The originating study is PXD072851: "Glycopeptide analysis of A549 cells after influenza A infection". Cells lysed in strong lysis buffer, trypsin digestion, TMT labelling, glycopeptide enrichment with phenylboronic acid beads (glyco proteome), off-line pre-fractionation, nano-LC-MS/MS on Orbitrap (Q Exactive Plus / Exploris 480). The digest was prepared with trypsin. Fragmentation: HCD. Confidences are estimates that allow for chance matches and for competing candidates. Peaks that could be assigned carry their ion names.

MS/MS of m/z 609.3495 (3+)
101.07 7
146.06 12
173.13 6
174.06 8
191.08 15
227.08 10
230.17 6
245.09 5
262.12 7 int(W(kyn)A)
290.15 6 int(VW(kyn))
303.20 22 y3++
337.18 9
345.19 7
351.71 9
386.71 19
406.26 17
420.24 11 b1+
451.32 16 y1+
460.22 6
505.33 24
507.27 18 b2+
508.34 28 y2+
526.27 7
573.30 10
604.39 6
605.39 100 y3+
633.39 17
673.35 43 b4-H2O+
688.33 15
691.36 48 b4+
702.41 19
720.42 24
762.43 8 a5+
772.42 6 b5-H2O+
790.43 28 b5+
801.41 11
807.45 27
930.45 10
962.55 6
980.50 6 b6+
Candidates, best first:
  (tmtpro)-DSPSVW(kyn)AAVPGK(tmtpro) (90%)
Molecular formula: C70[13C]14H134N16[15N]4O24 | Theoretical neutral mass: 1825.0231 Da | Error: +2.0 ppm | Cleavages seen: 8 of 11